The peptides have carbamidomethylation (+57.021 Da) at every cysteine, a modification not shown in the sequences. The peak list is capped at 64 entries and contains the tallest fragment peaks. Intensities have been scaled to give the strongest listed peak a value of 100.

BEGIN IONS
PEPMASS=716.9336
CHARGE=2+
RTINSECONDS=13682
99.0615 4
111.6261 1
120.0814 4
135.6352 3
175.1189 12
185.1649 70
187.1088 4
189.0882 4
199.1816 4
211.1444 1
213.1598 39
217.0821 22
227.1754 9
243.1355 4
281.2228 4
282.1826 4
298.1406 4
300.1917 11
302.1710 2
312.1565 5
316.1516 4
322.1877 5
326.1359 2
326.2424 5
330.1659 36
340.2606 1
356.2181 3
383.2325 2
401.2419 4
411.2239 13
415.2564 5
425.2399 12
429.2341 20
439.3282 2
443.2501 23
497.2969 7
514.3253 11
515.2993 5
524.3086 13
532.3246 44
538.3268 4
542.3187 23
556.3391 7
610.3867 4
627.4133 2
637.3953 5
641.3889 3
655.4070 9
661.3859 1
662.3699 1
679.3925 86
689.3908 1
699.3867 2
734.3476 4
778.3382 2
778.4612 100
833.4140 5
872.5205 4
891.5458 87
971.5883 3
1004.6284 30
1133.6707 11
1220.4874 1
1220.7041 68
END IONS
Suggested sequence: LVSELLVFPLFR
P(correct): 0.99
Mods: none; Monoisotopic mass: 1431.8490 Da; Explained intensity: 90%; Bond coverage: 9 of 11; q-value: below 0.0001; Measured neutral mass: 1431.853 Da
Fragment ions: y6+ at 778.4612 | y7+ at 891.5458 | y5+ at 679.3925 | a2+ at 185.1649 | y10+ at 1220.7041 | y4+ at 532.3246 | b2+ at 213.1598 | internal SEL at 330.1659 | y8+ at 1004.6284 | b5+ at 542.3187 | internal SELL at 443.2501 | internal SE at 217.0821 | b4+ at 429.2341 | b5-H2O+ at 524.3086 | b4-H2O+ at 411.2239 | y1+ at 175.1189 | b3+ at 300.1917 | y9+ at 1133.6707 | a5+ at 514.3253 | b6+ at 655.4070 | internal LL at 227.1754 | internal LLV at 326.2424 | y4-NH3+ at 515.2993 | b6-H2O+ at 637.3953 | internal SEL-H2O at 312.1565 | y2+ at 322.1877 | b3-H2O+ at 282.1826 | F immonium at 120.0814 | internal VSE at 316.1516 | internal VSE-H2O at 298.1406 | internal LL-CO at 199.1816 | internal VS at 187.1088 | a4+ at 401.2419 | internal SE-CO at 189.0882 | internal EL at 243.1355 | internal ELL at 356.2181 | internal PL at 211.1444 | y5-NH3+ at 662.3699

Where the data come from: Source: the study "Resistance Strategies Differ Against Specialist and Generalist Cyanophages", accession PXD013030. The sample: organism: Synechococcus; treatment: cyanophage infection. Digestion was done with trypsin. How were the spectra acquired? On Q Exactive, using HCD.